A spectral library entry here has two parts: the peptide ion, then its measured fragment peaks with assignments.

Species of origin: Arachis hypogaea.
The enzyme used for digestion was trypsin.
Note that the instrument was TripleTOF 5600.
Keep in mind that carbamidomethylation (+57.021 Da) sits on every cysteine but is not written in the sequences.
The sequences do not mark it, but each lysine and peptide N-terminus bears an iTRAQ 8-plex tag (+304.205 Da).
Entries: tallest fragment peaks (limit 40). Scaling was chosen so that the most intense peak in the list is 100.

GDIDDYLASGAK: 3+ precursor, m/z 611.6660
[
136.08 | 47.1 imm(Y),
138.04 | 9.1,
141.10 | 8.0,
143.10 | 6.6,
145.06 | 4.1,
145.10 | 5.8,
147.11 | 4.4,
163.11 | 4.3,
198.09 | 4.3,
201.18 | 21.2,
203.18 | 7.2,
205.19 | 5.3,
219.20 | 15.9,
221.19 | 5.3,
255.09 | 6.4,
257.09 | 3.8,
259.09 | 8.3,
305.21 | 8.6 whole tag,
362.23 | 5.8 b1,
451.32 | 27.5 y1,
477.26 | 25.8 b2,
477.28 | 8.8,
522.36 | 9.1 y2,
579.38 | 13.2 y3,
579.41 | 3.3,
590.34 | 9.7 b3,
590.37 | 3.8,
666.39 | 9.6,
666.41 | 15.5 y4,
705.37 | 12.7 b4,
737.42 | 4.1,
737.44 | 10.6 y5,
737.47 | 6.4,
820.40 | 100.0 b5,
820.43 | 26.8,
955.45 | 5.1,
955.48 | 5.5,
983.45 | 28.6 b6,
983.48 | 23.6,
984.50 | 3.3
]
P(correct): 0.99

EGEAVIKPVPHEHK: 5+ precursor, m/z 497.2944
[
110.07 | 34.4 imm(H),
139.09 | 15.9,
141.10 | 25.8,
143.10 | 26.2,
145.11 | 26.1,
147.11 | 22.7,
166.06 | 19.1,
169.13 | 27.1,
201.18 | 80.8,
203.18 | 23.6,
205.19 | 18.1,
207.12 | 16.3,
219.19 | 42.4,
221.19 | 17.5,
235.12 | 70.5,
267.11 | 21.1,
305.20 | 35.8,
305.21 | 49.1 whole tag,
388.28 | 18.5,
419.78 | 31.1,
434.25 | 51.4 b1,
451.31 | 67.0 y1,
461.30 | 53.2,
461.32 | 20.5,
476.26 | 19.7 y5++,
491.28 | 28.9 b2,
529.36 | 15.9,
540.84 | 24.2,
588.37 | 53.2 y2,
592.33 | 16.9 a3,
620.32 | 100.0 b3,
620.35 | 17.4,
691.35 | 74.9 b4,
691.38 | 31.5,
790.42 | 31.0 b5,
790.45 | 15.9,
854.48 | 25.8 y4,
951.53 | 17.3 y5,
951.54 | 47.1,
1147.64 | 21.1 y7
]
P(correct): 0.99